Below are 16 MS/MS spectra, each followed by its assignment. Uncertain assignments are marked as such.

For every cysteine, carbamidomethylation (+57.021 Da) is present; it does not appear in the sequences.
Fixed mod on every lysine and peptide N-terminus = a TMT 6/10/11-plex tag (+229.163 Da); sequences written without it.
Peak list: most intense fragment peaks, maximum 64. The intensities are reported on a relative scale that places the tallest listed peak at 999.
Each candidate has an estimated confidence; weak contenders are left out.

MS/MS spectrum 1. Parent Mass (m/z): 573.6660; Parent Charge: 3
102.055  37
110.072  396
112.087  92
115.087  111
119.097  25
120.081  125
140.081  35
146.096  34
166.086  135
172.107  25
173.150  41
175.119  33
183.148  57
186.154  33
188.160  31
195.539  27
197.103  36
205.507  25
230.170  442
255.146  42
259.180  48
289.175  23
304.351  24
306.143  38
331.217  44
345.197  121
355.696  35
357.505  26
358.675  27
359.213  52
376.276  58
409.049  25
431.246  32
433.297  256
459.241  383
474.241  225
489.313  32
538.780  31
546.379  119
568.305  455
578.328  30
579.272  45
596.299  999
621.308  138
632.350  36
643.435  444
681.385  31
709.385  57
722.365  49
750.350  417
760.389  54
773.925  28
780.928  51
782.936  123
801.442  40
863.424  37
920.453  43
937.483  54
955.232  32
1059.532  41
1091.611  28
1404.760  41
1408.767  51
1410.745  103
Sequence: EDFEIGRPLGK (prob. 99%)
Elemental formula: C72[13C]8H129N17[15N]2O22
Intensity explained: 38%
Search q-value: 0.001
Stretches of unproven order: none
Peak annotations:
643.435  y4
230.170  tag ion
750.350  b4
433.297  y2
474.241  b2
621.308  b3
120.081  imm F
546.379  y3
112.087  imm R-NH3
376.276  y1
359.213  b1
331.217  a1
920.453  b6
1059.532  b7-NH3
863.424  b5
102.055  imm E
538.780  b7++

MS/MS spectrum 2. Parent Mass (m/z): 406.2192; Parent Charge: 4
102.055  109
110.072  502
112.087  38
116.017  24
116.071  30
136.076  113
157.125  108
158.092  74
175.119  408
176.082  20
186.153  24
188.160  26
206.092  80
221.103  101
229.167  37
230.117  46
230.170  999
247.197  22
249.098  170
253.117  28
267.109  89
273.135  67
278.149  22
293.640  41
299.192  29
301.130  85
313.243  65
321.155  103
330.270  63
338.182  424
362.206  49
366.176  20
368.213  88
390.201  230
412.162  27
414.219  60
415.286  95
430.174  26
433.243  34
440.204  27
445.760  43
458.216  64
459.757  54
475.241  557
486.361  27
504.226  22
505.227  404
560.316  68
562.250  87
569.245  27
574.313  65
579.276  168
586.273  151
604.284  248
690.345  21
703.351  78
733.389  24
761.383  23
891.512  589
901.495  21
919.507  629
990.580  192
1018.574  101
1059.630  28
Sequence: CDGKVEHYR (prob. 99%)
Elemental formula: C64[13C]8H114N18[15N]2O20S
Intensity explained: 83%
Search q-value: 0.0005
Stretches of unproven order: none
Peak annotations:
230.170  tag ion
919.507  b4
891.512  a4
475.241  y3
110.072  imm H
338.182  y2
175.119  y1
505.227  b2
604.284  y4
390.201  b1
990.580  a5
249.098  EH-H2O internal
586.273  y4-H2O
136.076  imm Y
102.055  imm E
321.155  y2-NH3
1018.574  b5
415.286  GK internal
267.109  EH internal
562.250  b3
301.130  HY internal
703.351  y5
158.092  y1-NH3
273.135  HY-CO internal
574.313  b6++
458.216  y3-NH3
362.206  a1
293.640  y4-H2O++
112.087  imm R-NH3
412.162  EHY-H2O internal
430.174  EHY internal
901.495  b4-H2O
366.176  VEH internal

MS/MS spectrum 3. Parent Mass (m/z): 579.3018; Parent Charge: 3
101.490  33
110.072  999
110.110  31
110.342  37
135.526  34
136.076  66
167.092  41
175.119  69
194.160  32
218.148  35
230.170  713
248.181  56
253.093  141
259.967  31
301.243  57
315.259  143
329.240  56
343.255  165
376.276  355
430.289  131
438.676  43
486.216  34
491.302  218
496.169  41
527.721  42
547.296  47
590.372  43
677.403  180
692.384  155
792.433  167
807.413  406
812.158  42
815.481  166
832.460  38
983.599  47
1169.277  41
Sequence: VTFDDHDSVDK (prob. 99%)
Elemental formula: C70[13C]8H120N16[15N]2O26
Intensity explained: 73%
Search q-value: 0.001
Stretches of unproven order: F3-D4
Peak annotations:
110.072  imm H
230.170  tag ion
807.413  b5
376.276  y1
491.302  y2
677.403  y4
792.433  y5
692.384  b4
253.093  DH internal
430.289  b2
301.243  a1
329.240  b1
590.372  y3

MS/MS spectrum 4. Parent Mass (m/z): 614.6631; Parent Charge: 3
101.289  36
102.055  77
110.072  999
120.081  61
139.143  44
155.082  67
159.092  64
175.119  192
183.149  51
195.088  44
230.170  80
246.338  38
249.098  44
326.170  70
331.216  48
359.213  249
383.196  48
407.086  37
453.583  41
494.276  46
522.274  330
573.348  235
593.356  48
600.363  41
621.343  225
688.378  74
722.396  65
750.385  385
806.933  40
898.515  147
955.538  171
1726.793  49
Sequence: EYVEHGPLDVWLR (prob. 99%)
Elemental formula: C83[13C]4H129N20[15N]O23
Intensity explained: 87%
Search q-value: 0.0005
Stretches of unproven order: P7-L8, V10-L12
Peak annotations:
110.072  imm H
750.385  b4
522.274  b2
359.213  b1
573.348  y4
621.343  b3
175.119  y1
955.538  y8
898.515  y7
230.170  tag ion
102.055  imm E
688.378  y5
326.170  PLD internal
155.082  GP internal
722.396  a4
159.092  imm W
331.216  a1
593.356  a3
494.276  a2
195.088  HG internal

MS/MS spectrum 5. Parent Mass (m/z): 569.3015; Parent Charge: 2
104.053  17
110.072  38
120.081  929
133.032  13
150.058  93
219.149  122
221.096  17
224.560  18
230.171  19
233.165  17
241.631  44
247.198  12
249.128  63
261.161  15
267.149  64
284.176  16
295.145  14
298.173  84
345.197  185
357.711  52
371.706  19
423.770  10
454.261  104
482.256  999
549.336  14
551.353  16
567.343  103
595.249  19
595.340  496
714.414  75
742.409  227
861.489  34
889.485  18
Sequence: DHLFFVM (prob. 99%)
Elemental formula: C52[13C]4H81N10[15N]O12S
Intensity explained: 88%
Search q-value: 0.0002
Stretches of unproven order: none
Peak annotations:
482.256  b2
120.081  imm F
595.340  b3
742.409  b4
345.197  b1
454.261  a2
567.343  a3
150.058  y1
714.414  a4
267.149  FF-CO internal
249.128  y2
110.072  imm H
230.171  tag ion
371.706  b4++
889.485  b5
104.053  imm M
233.165  LF-CO internal
261.161  LF internal
295.145  FF internal

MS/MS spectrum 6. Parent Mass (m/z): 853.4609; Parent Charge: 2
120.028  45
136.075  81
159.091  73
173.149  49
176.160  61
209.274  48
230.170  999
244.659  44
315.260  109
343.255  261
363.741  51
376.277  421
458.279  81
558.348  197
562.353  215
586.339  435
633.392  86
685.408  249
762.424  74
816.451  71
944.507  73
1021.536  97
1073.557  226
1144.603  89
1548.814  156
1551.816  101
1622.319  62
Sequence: LNEVMQEAWK (prob. 90%)
Elemental formula: C71[13C]8H126N16[15N]2O21S
Intensity explained: 81%
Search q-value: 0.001
Stretches of unproven order: N2-E3
Peak annotations:
230.170  tag ion
586.339  b3
376.277  y1
343.255  b1
685.408  b4
1073.557  b7
562.353  y2
558.348  a3
315.260  a1
1021.536  y6
1144.603  b8
633.392  y3
159.091  imm W
944.507  b6
816.451  b5

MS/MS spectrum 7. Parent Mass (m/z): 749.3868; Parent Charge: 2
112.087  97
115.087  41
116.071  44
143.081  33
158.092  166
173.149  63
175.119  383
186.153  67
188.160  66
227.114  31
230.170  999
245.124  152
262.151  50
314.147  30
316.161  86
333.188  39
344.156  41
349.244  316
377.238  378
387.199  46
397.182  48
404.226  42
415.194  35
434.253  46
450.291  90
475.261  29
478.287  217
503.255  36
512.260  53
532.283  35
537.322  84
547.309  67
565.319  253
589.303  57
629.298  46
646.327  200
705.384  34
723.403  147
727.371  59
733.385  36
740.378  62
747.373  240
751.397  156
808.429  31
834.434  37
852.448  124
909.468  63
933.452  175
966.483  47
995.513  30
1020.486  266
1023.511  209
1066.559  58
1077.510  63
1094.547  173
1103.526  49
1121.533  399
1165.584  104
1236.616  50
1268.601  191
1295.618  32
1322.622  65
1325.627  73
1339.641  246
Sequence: FTSWTGGGAAASR (prob. 99%)
Elemental formula: C63[13C]4H101N18[15N]O20
Intensity explained: 82%
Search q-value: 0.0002
Stretches of unproven order: none
Peak annotations:
230.170  tag ion
1121.533  y12
175.119  y1
377.238  b1
349.244  a1
1020.486  y11
565.319  b3
747.373  y9
478.287  b2
1023.511  b8
646.327  y8
933.452  y10
1094.547  b9
158.092  y1-NH3
751.397  b4
245.124  y2-NH3
723.403  a4
852.448  b5
1165.584  b10
112.087  imm R-NH3
450.291  a2
316.161  y3-NH3
537.322  a3
547.309  b3-H2O
909.468  b6
740.378  parent-H2O++
589.303  y7
262.151  y2
1236.616  b11
1103.526  y12-H2O
966.483  b7
629.298  y8-NH3
387.199  y4-NH3
404.226  y4
115.087  AA-CO internal
333.188  y3
834.434  b5-H2O
733.385  b4-H2O
532.283  y6
143.081  AA internal
995.513  a8
475.261  y5

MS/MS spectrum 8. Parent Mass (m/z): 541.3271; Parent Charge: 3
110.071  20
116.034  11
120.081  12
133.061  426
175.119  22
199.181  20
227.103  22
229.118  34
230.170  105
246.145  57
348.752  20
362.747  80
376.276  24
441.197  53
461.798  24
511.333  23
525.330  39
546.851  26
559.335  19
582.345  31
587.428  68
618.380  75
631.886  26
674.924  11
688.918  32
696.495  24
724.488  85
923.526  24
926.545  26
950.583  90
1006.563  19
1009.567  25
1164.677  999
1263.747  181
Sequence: KHPEVDVLIN (prob. 99%)
Elemental formula: C68[13C]8H126N16[15N]2O20
Intensity explained: 84%
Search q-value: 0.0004
Stretches of unproven order: P3-E4
Peak annotations:
1164.677  b6
133.061  y1
1263.747  b7
230.170  tag ion
950.583  b4
724.488  b2
362.747  b2++
587.428  b1
246.145  y2
441.197  PEVD internal
525.330  b5++
229.118  y2-NH3
688.918  b8++
696.495  a2
227.103  PE internal
110.071  imm H
116.034  y1-NH3

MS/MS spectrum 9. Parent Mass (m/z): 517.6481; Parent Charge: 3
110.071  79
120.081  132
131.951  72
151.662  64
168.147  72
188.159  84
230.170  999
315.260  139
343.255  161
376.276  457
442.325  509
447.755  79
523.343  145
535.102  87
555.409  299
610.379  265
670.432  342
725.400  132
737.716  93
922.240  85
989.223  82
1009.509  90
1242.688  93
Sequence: LVIDRDSFK (prob. 99%)
Elemental formula: C65[13C]8H121N15[15N]2O19
Intensity explained: 78%
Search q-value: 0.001
Stretches of unproven order: none
Peak annotations:
230.170  tag ion
442.325  b2
376.276  y1
670.432  b4
555.409  b3
610.379  y3
343.255  b1
523.343  y2
315.260  a1
725.400  y4
120.081  imm F

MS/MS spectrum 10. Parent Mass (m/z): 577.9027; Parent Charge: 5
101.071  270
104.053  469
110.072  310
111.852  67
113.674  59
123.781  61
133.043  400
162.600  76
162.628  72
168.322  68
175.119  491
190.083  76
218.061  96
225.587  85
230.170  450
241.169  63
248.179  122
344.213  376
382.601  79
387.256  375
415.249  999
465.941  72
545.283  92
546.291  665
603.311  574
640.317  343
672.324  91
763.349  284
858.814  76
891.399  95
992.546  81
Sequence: NAMGCQILENRN[Deamidated]GSLKPGSSHR (prob. 75%) / NAMGCQILEN[Deamidated]RNGSLKPGSSHR (prob. 15%)
Peak annotations (first sequence):
415.249  b2
546.291  b3
603.311  b4
175.119  y1
104.053  imm M
230.170  tag ion
133.043  imm C(cam)
344.213  b1
387.256  a2
640.317  y6
110.072  imm H
763.349  b5
101.071  imm Q
218.061  GC internal
891.399  b6

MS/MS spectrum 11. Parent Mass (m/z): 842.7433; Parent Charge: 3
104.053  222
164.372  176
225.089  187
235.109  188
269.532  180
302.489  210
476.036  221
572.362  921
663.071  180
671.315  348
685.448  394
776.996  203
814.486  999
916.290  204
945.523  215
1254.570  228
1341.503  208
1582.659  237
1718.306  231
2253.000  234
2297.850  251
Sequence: GITAIEMAEGAPPLCDMHPMR (prob. 90%)
Elemental formula: C104[13C]4H177N28[15N]O32S4
Intensity explained: 50%
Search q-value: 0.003
Stretches of unproven order: G1-A4, A8-D16, M17-R21
Peak annotations:
814.486  b6
572.362  b4
685.448  b5
671.315  y5
104.053  imm M
945.523  b7

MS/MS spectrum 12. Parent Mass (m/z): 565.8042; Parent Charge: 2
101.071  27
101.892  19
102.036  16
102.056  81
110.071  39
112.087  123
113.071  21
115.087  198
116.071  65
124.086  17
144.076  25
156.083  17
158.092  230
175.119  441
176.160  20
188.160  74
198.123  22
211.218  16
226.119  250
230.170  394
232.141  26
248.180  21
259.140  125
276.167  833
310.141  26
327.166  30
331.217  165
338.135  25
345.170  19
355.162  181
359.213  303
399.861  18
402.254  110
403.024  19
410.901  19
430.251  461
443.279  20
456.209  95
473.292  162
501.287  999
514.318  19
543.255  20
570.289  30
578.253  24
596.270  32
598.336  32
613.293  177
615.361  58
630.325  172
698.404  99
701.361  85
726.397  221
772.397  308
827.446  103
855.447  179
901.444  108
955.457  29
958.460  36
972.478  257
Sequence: EAAPQETR (prob. 99%)
Elemental formula: C44[13C]4H80N13[15N]O17
Intensity explained: 82%
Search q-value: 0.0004
Stretches of unproven order: none
Peak annotations:
501.287  b3
276.167  y2
430.251  b2
175.119  y1
230.170  tag ion
772.397  y7
359.213  b1
226.119  PQ internal
158.092  y1-NH3
726.397  b5
355.162  PQE internal
855.447  b6
613.293  y5-NH3
630.325  y5
331.217  a1
473.292  a3
259.140  y2-NH3
112.087  imm R-NH3
402.254  a2
827.446  a6
698.404  a5
456.209  PQET internal
701.361  y6
102.056  imm E
598.336  b4
101.071  imm Q
198.123  PQ-CO internal

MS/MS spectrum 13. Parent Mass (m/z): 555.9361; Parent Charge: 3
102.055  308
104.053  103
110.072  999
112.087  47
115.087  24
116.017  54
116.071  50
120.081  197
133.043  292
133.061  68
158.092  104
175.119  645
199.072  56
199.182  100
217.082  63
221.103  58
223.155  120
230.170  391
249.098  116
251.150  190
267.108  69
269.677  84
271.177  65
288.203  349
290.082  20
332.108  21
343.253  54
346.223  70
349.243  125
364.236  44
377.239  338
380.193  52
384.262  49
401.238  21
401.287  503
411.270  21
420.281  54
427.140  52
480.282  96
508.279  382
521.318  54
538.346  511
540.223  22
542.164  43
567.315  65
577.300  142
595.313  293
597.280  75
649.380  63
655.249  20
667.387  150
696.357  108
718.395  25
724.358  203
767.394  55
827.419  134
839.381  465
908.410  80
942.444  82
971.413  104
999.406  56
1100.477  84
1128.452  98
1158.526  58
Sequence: FMSEDCEHLIR (prob. 99%)
Elemental formula: C68[13C]4H113N18[15N]O22S2
Intensity explained: 90%
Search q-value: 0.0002
Stretches of unproven order: none
Peak annotations:
110.072  imm H
175.119  y1
538.346  y4
401.287  y3
839.381  b5
230.170  tag ion
508.279  b2
288.203  y2
377.239  b1
102.055  imm E
595.313  b3
133.043  imm C(cam)
724.358  b4
120.081  imm F
251.150  HL internal
667.387  y5
577.300  b3-H2O
827.419  y6
349.243  a1
223.155  HL-CO internal
249.098  EH-H2O internal
696.357  a4
158.092  y1-NH3
971.413  a6
104.053  imm M
1128.452  b7
480.282  a2
269.677  y4++
942.444  y7
267.108  EH internal
271.177  y2-NH3
567.315  a3
217.082  SE internal
649.380  y5-H2O
1158.526  y9
199.072  SE-H2O internal
999.406  b6
521.318  y4-NH3
380.193  EHL internal
427.140  CEH internal
384.262  y3-NH3
112.087  imm R-NH3
364.236  HLI internal
542.164  DCEH internal
540.223  CEHL internal
332.108  SED internal
290.082  CE internal

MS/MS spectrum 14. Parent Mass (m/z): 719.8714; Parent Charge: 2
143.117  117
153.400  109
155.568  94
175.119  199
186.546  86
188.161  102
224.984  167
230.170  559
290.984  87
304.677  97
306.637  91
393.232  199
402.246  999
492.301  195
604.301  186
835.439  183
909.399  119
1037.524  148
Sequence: YVLDDSDGLGR (prob. 99%)
Elemental formula: C59[13C]4H100N15[15N]O22
Intensity explained: 67%
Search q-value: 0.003
Stretches of unproven order: L3-D5, S6-D7, G8-G10
Peak annotations:
402.246  y4
230.170  tag ion
175.119  y1
393.232  b1
492.301  b2
604.301  y6
835.439  b5

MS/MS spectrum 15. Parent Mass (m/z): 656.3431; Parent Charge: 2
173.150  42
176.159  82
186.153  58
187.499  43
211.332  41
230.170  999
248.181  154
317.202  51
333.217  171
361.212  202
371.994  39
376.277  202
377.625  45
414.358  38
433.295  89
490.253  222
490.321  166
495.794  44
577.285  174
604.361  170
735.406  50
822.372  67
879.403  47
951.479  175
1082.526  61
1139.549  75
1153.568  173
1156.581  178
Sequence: MESMNGGK (prob. 99%)
Elemental formula: C48[13C]8H96N12[15N]2O17S2
Intensity explained: 71%
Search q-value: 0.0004
Stretches of unproven order: none
Peak annotations:
230.170  tag ion
490.253  b2
376.277  y1
361.212  b1
951.479  y7
577.285  b3
333.217  a1
604.361  y4
490.321  y3
433.295  y2
822.372  b5
735.406  y5
879.403  b6

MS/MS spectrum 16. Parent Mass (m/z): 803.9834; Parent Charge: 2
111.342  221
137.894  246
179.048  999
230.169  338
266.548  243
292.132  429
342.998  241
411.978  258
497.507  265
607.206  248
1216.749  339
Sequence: KITNSLTVLC (prob. 85%)
Elemental formula: C65[13C]8H129N15[15N]2O20S
Intensity explained: 55%
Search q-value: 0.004
Stretches of unproven order: K1-T7
Peak annotations:
179.048  y1
292.132  y2
1216.749  b7
230.169  tag ion

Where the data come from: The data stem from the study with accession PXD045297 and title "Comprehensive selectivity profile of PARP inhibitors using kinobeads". The material is from Homo sapiens. For digestion, trypsin was used.